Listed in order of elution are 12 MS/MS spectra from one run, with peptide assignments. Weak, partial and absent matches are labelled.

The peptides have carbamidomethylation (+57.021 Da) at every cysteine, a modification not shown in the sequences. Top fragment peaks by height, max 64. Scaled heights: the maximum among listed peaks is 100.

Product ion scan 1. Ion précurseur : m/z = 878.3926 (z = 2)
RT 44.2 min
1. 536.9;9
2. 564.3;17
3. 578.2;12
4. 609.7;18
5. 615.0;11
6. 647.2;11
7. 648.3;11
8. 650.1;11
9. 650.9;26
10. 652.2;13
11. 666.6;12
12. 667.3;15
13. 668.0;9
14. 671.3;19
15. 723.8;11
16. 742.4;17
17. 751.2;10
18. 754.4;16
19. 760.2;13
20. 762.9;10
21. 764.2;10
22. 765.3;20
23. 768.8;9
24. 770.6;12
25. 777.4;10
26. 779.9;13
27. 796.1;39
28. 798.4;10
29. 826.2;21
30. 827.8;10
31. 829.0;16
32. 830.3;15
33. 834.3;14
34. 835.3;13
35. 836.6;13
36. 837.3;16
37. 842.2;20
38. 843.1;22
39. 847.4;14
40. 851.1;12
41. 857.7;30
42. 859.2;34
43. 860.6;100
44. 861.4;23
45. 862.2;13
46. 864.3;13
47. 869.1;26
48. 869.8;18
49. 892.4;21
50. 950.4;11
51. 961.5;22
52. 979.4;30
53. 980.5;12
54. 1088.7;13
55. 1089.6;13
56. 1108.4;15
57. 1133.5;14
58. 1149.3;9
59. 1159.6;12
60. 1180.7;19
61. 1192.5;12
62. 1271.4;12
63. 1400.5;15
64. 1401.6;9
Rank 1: LLEEYESGGDVGEACK - 99%
Modified residues: only the fixed ones; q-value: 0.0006
Peak annotations: 564.3 = y5; 777.4 = b6; 864.3 = b7; 892.4 = y9; 979.4 = y10; 980.5 = y10 isotope; 1108.4 = y11; 1192.5 = b11; 1271.4 = y12; 1400.5 = y13; 1401.6 = y13 isotope

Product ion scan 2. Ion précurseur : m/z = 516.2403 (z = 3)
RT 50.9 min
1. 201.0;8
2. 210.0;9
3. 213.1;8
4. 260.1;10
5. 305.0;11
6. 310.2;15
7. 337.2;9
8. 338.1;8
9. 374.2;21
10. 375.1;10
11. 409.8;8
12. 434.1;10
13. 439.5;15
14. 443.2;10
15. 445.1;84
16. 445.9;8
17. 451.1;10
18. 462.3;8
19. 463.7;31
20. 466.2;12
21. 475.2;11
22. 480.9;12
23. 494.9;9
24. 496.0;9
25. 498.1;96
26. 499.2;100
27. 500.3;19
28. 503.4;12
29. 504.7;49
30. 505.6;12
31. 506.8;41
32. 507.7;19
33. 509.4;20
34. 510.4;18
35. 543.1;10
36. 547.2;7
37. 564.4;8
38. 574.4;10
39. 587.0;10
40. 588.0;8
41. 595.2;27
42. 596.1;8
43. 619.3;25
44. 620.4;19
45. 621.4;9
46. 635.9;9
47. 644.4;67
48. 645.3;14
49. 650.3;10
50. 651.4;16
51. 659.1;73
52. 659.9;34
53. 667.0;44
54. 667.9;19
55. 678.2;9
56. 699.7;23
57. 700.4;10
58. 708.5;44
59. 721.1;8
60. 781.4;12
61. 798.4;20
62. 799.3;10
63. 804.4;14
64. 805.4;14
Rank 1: MQDFPFYDKPMK - 98%
Modified residues: none; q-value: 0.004
Peak annotations: 260.1 = b2; 503.4 = y4; 587.0 = y9^2 or b9^2; 619.3 = b5; 644.4 = y10^2; 708.5 = y11^2; 781.4 = y6

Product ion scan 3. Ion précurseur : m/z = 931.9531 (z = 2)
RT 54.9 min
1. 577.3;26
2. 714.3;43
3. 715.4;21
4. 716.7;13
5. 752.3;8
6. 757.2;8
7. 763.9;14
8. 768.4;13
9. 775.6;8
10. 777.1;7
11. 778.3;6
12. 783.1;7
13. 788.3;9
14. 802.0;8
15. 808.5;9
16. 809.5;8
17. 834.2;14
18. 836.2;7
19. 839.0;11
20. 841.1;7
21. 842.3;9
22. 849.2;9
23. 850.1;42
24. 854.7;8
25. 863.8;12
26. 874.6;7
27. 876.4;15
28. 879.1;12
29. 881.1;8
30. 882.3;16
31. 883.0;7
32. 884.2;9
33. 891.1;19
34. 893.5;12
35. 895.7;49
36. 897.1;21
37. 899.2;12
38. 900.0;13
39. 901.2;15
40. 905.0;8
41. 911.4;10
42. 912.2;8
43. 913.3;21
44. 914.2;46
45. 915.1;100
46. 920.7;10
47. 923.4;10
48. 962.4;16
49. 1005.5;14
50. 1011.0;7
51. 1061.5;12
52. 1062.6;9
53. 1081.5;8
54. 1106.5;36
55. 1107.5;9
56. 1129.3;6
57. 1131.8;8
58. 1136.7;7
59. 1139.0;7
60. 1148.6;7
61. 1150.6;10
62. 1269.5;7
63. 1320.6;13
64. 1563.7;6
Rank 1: LGENEDVTEEAVSTTLR - 90%
Modified residues: none; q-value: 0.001
Peak annotations: 577.3 = y5; 757.2 = b7; 876.4 = y8; 1005.5 = y9; 1106.5 = y10; 1107.5 = y10 isotope; 1269.5 = b12-NH3; 1320.6 = y12; 1563.7 = y14

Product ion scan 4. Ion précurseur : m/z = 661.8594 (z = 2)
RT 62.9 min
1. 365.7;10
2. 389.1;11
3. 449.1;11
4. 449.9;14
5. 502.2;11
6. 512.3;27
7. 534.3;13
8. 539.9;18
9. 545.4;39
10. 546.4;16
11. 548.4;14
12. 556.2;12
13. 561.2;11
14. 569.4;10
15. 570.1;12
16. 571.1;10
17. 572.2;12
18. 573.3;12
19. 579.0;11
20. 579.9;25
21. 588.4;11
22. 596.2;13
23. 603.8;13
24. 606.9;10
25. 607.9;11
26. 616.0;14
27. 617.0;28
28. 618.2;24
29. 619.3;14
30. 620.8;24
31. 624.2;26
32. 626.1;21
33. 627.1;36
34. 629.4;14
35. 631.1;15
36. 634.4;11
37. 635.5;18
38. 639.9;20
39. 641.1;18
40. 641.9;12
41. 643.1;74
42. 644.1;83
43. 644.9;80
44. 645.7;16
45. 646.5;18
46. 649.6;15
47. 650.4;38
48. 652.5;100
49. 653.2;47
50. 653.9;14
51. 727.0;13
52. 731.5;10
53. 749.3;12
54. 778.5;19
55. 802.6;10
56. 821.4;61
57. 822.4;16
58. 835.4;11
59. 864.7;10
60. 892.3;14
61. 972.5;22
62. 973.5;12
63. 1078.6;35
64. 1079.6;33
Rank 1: MISGIYLGEIAR - 95%
Modified residues: none; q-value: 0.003
Peak annotations: 389.1 = b4; 502.2 = b5; 539.9 = y10^2; 545.4 = y5; 546.4 = y5 isotope; 652.5 = precursor-H2O^2; 778.5 = b7; 821.4 = y7; 822.4 = y7 isotope; 835.4 = b8; 1078.6 = y10

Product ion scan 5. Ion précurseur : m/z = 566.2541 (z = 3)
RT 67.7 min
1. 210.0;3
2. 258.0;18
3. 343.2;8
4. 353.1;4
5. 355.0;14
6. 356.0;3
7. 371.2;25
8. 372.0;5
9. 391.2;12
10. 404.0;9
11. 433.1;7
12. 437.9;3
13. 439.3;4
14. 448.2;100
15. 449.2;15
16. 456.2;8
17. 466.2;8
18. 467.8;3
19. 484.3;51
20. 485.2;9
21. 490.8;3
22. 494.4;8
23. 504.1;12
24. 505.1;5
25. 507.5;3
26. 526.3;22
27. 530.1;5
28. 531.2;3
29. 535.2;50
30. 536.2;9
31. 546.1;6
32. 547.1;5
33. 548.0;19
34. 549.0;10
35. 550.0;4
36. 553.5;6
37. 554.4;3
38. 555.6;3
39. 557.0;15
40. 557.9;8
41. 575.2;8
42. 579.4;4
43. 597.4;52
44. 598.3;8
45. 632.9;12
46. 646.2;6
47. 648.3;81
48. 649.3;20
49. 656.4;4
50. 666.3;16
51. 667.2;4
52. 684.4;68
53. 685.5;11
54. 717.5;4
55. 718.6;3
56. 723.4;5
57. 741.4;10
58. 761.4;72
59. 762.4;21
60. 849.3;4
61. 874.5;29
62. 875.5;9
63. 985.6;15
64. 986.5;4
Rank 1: TENFDELMAAAAEER - 90%
Modified residues: none; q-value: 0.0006
Peak annotations: 433.1 = y3; 490.8 = b8^2; 504.1 = y4; 505.1 = y4 isotope; 526.3 = b9^2; 575.2 = y5; 597.4 = b11^2; 632.9 = b12^2; 646.2 = y6; 717.5 = y7; 849.3 = b7

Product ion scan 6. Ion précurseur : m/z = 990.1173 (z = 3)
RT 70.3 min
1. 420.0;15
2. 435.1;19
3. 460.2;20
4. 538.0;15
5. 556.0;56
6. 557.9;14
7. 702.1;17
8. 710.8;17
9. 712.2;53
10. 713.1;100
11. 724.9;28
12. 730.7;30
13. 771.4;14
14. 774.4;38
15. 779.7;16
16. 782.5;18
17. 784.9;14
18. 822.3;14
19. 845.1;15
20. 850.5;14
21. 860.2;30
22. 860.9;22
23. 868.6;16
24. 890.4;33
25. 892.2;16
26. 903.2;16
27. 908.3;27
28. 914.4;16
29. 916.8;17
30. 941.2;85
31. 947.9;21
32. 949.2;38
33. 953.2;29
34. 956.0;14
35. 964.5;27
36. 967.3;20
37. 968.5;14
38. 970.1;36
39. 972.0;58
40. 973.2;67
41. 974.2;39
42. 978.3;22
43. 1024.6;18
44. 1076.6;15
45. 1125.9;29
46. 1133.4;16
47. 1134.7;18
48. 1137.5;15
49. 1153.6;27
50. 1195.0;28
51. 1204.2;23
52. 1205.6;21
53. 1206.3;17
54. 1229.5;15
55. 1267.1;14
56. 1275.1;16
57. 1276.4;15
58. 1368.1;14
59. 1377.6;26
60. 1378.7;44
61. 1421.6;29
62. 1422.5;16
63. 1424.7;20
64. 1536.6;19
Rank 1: QM(+15.99)EANQSGETSLESPLLEQDMLTDASK - 35% or QMEANQSGETSLESPLLEQDM(+15.99)LTDASK - 25%
These differ only in where the modification sits.
Peak annotations, taking the likeliest candidate: 420.0 = y4; 730.7 = y13^2; 774.4 = y14^2; 860.2 = b16^2; 916.8 = b17^2; 972.0 = b18-H2O^2; 1125.9 = y21^2; 1137.5 = y10; 1275.1 = b23^2; 1368.1 = b25^2; 1421.6 = b13; 1422.5 = b13 isotope

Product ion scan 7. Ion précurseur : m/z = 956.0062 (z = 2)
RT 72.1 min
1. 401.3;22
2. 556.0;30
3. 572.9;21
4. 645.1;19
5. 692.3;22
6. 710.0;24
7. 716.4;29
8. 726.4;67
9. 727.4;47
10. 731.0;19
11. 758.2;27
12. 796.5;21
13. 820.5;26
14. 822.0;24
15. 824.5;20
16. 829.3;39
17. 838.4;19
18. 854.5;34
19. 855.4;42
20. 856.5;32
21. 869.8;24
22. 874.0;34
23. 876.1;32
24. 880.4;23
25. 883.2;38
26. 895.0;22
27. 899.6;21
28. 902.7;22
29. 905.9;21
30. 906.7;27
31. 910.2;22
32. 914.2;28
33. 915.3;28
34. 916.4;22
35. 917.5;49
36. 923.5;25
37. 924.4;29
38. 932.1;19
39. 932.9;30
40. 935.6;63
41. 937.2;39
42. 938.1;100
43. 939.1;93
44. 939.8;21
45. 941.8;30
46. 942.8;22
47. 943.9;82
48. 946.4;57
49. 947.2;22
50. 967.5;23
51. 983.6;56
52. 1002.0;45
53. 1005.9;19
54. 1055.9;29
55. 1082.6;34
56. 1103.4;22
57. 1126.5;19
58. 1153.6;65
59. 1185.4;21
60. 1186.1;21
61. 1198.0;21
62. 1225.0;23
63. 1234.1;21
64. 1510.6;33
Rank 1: (+42.01)-ASADEEIAVKEPLDLIR - 99%
Modified residues: acetylation on the N-terminus; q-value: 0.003
Peak annotations: 401.3 = y3; 645.1 = b6; 726.4 = y6; 758.2 = b7; 820.5 = y14^2; 829.3 = b8; 838.4 = y7-NH3; 855.4 = y7; 899.6 = y16^2; 983.6 = y8; 1082.6 = y9; 1153.6 = y10; 1185.4 = b11; 1510.6 = b14

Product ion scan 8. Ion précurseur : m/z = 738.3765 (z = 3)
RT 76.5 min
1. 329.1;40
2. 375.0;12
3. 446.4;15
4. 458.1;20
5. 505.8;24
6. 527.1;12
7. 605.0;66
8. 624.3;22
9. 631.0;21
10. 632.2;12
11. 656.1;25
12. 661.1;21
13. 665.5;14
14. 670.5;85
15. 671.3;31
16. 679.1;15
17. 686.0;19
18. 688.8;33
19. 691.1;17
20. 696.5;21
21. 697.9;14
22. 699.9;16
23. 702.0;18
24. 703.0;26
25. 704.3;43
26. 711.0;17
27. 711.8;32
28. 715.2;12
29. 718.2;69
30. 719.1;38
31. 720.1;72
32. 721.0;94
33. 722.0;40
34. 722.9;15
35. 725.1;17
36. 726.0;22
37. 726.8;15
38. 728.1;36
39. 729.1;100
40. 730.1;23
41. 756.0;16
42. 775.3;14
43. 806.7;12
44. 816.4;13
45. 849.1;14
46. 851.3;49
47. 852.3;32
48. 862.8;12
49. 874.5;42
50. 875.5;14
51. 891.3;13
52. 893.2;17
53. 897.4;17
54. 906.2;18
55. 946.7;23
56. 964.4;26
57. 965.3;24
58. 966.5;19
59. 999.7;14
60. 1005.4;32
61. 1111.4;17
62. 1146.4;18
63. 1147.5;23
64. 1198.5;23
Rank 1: GFVVDGEAVMPTPEEVVAAAPK - 90%
Modified residues: none; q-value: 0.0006
Peak annotations: 505.8 = y10^2; 605.0 = y12^2; 670.5 = y13^2; 704.3 = b7; 715.2 = b14^2; 720.1 = y14^2; 775.3 = b8; 874.5 = b9; 875.5 = b9 isotope; 906.2 = y18^2; 1005.4 = b10 or y20^2; 1111.4 = y11

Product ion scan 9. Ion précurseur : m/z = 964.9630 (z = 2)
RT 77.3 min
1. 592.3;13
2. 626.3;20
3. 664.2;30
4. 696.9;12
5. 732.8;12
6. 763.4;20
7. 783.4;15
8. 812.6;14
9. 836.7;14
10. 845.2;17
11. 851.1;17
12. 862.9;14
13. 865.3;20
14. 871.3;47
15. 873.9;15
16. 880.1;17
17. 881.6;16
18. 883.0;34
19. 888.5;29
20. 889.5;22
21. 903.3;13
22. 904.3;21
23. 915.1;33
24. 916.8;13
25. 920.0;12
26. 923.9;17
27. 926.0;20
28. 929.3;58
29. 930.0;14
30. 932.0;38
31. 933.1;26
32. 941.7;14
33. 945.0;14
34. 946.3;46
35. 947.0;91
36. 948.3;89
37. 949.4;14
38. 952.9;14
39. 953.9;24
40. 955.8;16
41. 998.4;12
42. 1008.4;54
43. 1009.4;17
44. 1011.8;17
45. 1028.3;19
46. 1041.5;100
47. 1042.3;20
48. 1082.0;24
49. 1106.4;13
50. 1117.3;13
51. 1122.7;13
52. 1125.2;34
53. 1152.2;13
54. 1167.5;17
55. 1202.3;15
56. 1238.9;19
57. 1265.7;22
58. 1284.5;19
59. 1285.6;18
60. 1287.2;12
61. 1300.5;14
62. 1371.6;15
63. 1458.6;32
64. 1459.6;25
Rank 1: IGSNVSSYINMVCDTLR - 99%
Modified residues: only the fixed ones; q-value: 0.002
Peak annotations: 664.2 = y5; 763.4 = y6; 836.7 = y14^2; 880.1 = y15^2; 904.3 = b9-NH3; 955.8 = precursor-H2O^2; 1008.4 = y8; 1009.4 = y8 isotope; 1265.7 = b12; 1284.5 = y10; 1285.6 = y10 isotope; 1371.6 = y11; 1458.6 = y12; 1459.6 = y12 isotope

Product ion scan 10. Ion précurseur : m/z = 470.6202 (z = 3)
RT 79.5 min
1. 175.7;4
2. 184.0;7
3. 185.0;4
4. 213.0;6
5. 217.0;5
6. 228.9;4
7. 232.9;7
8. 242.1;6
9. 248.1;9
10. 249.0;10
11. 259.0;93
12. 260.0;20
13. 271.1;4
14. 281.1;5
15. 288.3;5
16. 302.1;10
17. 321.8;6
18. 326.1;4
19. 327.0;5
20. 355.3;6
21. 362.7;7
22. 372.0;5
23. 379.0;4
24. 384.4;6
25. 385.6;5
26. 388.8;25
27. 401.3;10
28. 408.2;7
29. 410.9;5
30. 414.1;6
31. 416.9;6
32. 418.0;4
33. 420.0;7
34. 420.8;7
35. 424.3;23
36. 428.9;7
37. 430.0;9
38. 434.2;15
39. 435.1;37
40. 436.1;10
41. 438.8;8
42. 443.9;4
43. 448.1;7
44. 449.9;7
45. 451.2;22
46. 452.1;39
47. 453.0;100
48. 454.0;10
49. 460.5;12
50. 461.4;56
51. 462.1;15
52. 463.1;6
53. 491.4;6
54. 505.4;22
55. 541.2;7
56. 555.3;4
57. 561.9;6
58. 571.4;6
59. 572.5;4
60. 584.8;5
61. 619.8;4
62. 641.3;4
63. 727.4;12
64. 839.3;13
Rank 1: LENALVQAVALLR - 90%
Modified residues: none; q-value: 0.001
Peak annotations: 321.8 = y6^2; 401.3 = y3; 435.1 = y8^2; 505.4 = b10^2; 541.2 = b5; 571.4 = y5; 839.3 = b8

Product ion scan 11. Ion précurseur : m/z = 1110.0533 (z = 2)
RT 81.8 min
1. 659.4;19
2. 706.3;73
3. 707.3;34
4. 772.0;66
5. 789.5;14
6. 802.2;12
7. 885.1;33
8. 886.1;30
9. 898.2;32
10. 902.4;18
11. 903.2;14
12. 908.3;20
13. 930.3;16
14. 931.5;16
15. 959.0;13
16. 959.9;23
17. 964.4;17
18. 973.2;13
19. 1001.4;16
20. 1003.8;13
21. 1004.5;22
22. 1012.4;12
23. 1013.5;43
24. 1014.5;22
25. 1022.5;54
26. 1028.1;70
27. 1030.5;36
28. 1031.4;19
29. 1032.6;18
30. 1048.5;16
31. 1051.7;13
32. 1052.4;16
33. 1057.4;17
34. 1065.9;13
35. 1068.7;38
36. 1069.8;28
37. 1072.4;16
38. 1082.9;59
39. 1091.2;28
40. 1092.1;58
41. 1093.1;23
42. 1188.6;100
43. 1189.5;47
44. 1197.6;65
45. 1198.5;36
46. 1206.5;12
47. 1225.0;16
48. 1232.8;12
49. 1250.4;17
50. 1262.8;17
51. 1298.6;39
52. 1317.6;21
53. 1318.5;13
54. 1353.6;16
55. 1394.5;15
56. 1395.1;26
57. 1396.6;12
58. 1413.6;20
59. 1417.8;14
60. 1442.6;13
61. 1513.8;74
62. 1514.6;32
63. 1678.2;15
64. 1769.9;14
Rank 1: SEILESFDTPSPPIPSFDLK - 90%
Modified residues: none; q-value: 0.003
Peak annotations: 659.4 = b6; 706.3 = y6; 707.3 = y6 isotope; 1004.5 = b9-H2O; 1013.5 = y9; 1014.5 = y9 isotope; 1022.5 = b9; 1188.6 = b11-H2O; 1189.5 = b11-H2O isotope; 1197.6 = y11; 1198.5 = y11 isotope; 1206.5 = b11; 1298.6 = y12; 1413.6 = y13; 1513.8 = b14; 1514.6 = b14 isotope

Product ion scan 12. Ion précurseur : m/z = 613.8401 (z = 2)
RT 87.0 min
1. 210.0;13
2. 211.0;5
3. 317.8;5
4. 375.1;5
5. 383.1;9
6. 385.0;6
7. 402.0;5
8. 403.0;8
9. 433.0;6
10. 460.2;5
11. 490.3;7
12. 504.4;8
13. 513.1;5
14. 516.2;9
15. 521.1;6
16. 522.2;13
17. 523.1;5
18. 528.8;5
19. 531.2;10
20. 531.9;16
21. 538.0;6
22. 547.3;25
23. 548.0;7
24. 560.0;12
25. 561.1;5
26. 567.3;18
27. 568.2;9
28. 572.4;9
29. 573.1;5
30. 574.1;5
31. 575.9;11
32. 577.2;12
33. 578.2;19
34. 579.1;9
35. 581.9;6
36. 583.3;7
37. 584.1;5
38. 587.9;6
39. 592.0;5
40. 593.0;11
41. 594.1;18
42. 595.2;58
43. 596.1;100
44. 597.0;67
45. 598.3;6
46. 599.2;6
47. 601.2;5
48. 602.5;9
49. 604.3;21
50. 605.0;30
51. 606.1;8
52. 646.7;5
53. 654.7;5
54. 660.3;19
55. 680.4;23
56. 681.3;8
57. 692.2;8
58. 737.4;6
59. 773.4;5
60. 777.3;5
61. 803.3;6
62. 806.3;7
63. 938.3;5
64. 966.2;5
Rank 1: (-17.03)-QSALALLGDISR - 90%
Modified residues: cyclisation to pyroglutamate on the N-terminus; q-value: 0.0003
Peak annotations: 375.1 = y3; 383.1 = b4; 490.3 = y4; 547.3 = y5; 567.3 = b6; 568.2 = b6 isotope; 605.0 = precursor-H2O^2; 660.3 = y6; 680.4 = b7; 681.3 = b7 isotope; 737.4 = b8; 773.4 = y7

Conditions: Enzyme used for proteolysis: trypsin. Fragmentation method: CID. Fragment m/z values are accurate only to about 0.5.